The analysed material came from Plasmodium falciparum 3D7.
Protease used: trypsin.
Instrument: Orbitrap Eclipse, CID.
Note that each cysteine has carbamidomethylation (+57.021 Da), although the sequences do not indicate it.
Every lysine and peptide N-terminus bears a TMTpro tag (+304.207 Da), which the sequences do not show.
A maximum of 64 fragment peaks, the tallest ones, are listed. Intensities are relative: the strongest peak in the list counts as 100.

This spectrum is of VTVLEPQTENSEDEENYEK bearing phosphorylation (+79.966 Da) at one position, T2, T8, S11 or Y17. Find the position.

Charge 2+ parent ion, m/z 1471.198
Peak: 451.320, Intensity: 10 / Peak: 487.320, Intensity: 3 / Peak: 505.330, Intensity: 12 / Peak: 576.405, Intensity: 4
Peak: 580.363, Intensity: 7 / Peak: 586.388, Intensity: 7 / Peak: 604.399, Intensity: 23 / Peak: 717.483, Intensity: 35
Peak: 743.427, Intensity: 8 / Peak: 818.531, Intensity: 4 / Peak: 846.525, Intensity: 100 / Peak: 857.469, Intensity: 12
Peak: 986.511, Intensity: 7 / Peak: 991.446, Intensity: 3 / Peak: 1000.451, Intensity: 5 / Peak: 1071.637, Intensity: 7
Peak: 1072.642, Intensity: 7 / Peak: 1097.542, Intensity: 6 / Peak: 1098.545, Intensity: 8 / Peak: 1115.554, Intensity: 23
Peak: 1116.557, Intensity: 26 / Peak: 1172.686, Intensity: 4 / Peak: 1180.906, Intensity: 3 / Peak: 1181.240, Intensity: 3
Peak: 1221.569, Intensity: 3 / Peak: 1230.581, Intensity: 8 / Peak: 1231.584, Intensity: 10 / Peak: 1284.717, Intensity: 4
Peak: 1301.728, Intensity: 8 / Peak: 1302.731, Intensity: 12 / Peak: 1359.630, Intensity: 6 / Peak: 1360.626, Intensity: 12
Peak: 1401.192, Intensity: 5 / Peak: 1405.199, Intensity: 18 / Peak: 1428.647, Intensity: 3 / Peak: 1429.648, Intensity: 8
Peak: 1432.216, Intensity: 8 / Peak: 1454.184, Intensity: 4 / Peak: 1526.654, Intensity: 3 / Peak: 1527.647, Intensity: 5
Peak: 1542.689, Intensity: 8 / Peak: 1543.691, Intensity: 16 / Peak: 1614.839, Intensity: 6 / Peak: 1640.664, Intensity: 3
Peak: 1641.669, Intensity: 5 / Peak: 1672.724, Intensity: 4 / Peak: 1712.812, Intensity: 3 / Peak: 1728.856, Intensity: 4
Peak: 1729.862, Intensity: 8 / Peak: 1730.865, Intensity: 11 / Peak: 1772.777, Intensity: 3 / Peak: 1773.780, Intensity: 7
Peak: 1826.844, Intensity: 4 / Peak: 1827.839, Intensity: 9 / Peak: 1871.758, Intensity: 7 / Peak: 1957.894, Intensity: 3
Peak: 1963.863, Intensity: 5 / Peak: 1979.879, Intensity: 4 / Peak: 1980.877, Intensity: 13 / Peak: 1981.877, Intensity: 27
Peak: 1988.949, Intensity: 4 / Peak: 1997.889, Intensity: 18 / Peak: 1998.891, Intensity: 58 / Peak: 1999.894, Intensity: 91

A modification at S11 accounts for b8 at 1172.686, b9 at 1301.728 and y10 at 1640.664, whereas one at T8 does not. The evidence from y3 at 743.427, y4 at 857.469 and y6 at 1115.554 fits S11 and not Y17. Ion evidence (b3 at 604.399, b4 at 717.483 and b5 at 846.525) fits S11, not T2. The modified residue is S11: VTVLEPQTENS[Phospho]EDEENYEK.

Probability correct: 0.99
Ions assigned:
| m/z | ion |
|---|---|
| 451.320 | y1 |
| 487.320 | b2-H2O |
| 505.330 | b2 |
| 576.405 | a3 |
| 580.363 | y2 |
| 586.388 | b3-H2O |
| 604.399 | b3 |
| 717.483 | b4 |
| 743.427 | y3 |
| 818.531 | a5 |
| 846.525 | b5 |
| 857.469 | y4 |
| 986.511 | y5 |
| 1071.637 | b7 |
| 1072.642 | b7 isotope |
| 1097.542 | y6-H2O |
| 1098.545 | y6-H2O isotope |
| 1115.554 | y6 |
| 1116.557 | y6 isotope |
| 1172.686 | b8 |
| 1230.581 | y7 |
| 1231.584 | y7 isotope |
| 1301.728 | b9 |
| 1302.731 | b9 isotope |
| 1359.630 | y8 |
| 1428.647 | y9-H3PO4 |
| 1542.689 | y10-H3PO4 |
| 1640.664 | y10 |
| 1641.669 | y10 isotope |
| 1728.856 | b13-H3PO4 |
| 1772.777 | y12-H3PO4 |
| 1826.844 | b13 |
| 1997.889 | y14-H3PO4 |